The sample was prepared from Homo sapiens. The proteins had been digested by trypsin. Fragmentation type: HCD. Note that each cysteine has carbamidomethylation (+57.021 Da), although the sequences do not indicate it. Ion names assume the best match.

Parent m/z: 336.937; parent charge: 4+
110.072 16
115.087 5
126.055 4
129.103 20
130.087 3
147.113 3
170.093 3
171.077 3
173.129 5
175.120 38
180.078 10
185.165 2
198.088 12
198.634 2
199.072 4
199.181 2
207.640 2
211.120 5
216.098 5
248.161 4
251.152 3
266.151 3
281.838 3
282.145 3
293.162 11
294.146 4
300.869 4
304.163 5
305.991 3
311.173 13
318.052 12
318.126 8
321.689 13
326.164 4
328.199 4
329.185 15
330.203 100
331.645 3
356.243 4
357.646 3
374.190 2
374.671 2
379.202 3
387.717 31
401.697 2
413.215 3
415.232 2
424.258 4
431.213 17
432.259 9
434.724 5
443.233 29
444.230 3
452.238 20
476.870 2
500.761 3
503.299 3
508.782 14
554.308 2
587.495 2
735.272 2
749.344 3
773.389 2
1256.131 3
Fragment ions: 175.120 (y_1+); 198.088 (b_2-H2O+); 199.072 (b_2-NH3+); 216.098 (b_2+); 304.163 (y_2+); 311.173 (b_3-H2O+); 321.689 (y_5-NH3++); 329.185 (b_3+); 330.203 (y_5++); 356.243 (ARK internal); 379.202 (y_6-NH3++); 387.717 (y_6++); 415.232 (y_3-NH3+); 424.258 (b_4-H2O+); 432.259 (y_3+); 443.233 (y_7-H2O++); 452.238 (y_7++); 508.782 (y_8++)
Proposed peptide: QSLIEDARKER
Match confidence: very high, 99%
Other contenders: -
Formula: C55H97N19O20
Calculated monoisotopic mass: 1343.7157 Da
Share of listed intensity explained: 60%
Precursor neutral mass: 1343.719 Da
Residues the ladder does not order: Q1-S2, A7-R8